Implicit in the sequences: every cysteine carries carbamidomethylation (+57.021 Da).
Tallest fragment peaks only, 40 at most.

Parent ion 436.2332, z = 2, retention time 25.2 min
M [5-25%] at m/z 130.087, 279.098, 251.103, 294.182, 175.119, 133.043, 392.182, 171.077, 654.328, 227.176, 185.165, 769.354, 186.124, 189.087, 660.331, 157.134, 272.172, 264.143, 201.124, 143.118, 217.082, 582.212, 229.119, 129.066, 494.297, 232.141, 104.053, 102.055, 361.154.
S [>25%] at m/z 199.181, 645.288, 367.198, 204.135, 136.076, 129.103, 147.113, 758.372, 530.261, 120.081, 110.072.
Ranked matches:
#1 IIDYYGK, probability 99%
Elemental formula: C42H62N8O12 | Mass error: +3.6 ppm | Matched intensity: 69% | Bonds covered: 6 of 6 | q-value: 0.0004 | Observed mass: 870.452 Da
Matched peaks:
147.113  y1 +K
204.135  y2 +G
367.198  y3 +Y
530.261  y4 +Y
645.288  y5 +D
758.372  y6 +I
227.176  b2 +II
129.103  y1-H2O
130.087  y1-NH3
186.124  y2-H2O
199.181  a2
201.124  internal-ID-CO
229.119  internal-ID
251.103  internal-DY-CO
279.098  internal-DY
392.182  internal-IDY
136.076  Y immonium

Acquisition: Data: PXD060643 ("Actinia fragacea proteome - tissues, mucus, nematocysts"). The biological material was derived from Actinia fragacea. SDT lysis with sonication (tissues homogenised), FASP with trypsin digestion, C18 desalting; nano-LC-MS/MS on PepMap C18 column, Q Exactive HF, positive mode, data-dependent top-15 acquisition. Sample details: extract: SDT buffer protein extract, trypsin digest. Cleavage enzyme: trypsin. Spectra were acquired by HCD fragmentation; the instrument was Q Exactive HF.